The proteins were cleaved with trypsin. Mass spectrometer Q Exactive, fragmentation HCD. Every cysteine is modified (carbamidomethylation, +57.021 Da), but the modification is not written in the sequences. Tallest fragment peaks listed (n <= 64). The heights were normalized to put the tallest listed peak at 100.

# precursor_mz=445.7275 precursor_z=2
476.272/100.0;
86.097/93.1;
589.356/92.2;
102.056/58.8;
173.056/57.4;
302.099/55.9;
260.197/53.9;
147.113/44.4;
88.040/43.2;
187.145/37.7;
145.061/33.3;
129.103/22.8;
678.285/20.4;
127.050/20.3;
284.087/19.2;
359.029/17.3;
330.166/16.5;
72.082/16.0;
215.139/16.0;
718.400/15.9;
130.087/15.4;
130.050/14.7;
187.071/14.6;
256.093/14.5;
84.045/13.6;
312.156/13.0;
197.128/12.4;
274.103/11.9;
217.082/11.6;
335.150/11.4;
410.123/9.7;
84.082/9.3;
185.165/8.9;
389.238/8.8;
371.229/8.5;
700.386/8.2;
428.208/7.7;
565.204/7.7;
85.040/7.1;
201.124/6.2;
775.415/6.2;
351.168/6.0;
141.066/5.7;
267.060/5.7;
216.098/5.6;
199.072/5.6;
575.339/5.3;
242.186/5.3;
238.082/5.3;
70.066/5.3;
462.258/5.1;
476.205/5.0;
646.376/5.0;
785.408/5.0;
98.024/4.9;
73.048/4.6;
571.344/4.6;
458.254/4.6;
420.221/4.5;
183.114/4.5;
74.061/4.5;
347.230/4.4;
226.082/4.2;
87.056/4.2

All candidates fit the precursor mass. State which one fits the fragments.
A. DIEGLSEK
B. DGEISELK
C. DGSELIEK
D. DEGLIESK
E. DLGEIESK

Answer: B

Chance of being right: 0.99
Peak assignments:
147.113: y(1)
260.197: y(2)
389.238: y(3)
476.272: y(4)
589.356: y(5)
718.400: y(6)
775.415: y(7)
173.056: b(2)
302.099: b(3)
129.103: y(1)-H2O
130.087: y(1)-NH3
242.186: y(2)-H2O
371.229: y(3)-H2O
571.344: y(5)-H2O
700.386: y(6)-H2O
284.087: b(3)-H2O
88.040: a(1)
145.061: a(2)
274.103: a(3)
183.114: internal IS-H2O
187.071: internal GE
199.072: internal SE-H2O
201.124: internal IS
217.082: internal SE
312.156: internal EIS-H2O
330.166: internal EIS
84.045: Imm-E-H2O
84.082: Imm-K-NH3
86.097: Imm-L/I
102.056: Imm-E
Probable co-eluting peptide: NEALDLSK, charge 2, m/z 445.24; its peaks: y(3) 347.230, y(4) 462.258, y(5) 575.339, y(6) 646.376